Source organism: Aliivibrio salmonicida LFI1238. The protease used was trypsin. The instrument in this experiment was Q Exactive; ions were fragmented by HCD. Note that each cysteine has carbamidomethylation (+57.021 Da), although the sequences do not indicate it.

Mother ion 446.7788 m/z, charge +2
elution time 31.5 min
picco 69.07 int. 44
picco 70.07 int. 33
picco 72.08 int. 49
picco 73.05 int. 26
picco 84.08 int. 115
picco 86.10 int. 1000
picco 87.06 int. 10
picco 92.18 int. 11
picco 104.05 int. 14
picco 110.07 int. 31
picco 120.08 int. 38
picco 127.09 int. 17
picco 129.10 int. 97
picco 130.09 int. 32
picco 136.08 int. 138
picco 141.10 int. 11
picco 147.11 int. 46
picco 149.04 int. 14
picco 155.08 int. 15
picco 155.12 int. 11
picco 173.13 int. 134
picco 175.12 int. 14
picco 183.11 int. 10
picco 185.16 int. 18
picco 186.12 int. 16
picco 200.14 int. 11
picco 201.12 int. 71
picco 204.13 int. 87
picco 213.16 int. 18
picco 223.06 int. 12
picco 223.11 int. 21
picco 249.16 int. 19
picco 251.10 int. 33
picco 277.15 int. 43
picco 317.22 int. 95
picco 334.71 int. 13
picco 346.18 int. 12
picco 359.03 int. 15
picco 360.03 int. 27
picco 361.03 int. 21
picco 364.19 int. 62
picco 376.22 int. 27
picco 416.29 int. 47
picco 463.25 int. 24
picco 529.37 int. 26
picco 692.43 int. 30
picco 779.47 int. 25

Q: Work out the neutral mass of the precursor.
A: 891.543 Da, the result of (m/z minus 1.00728) times 2.

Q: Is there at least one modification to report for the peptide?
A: No, nothing to report.

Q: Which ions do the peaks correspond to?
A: 147.11 = y1 +K, 204.13 = y2 +G, 317.22 = y3 +L, 416.29 = y4 +V, 529.37 = y5 +L, 692.43 = y6 +Y, 779.47 = y7 +S, 201.12 = b2 +IS, 364.19 = b3 +Y, 129.10 = y1-H2O, 130.09 = y1-NH3, 186.12 = y2-H2O, 183.11 = b2-H2O, 346.18 = b3-H2O, 173.13 = a2, 185.16 = int. LV-CO, 213.16 = int. LV, 223.11 = int. SY-CO, 249.16 = int. YL-CO, 251.10 = int. SY, 277.15 = int. YL, 376.22 = int. YLV, 463.25 = int. SYLV, 72.08 = V immonium, 84.08 = K-NH3 immonium, 86.10 = L/I immonium, 136.08 = Y immonium

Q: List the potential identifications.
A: ISYLVLGK
How sure: 99%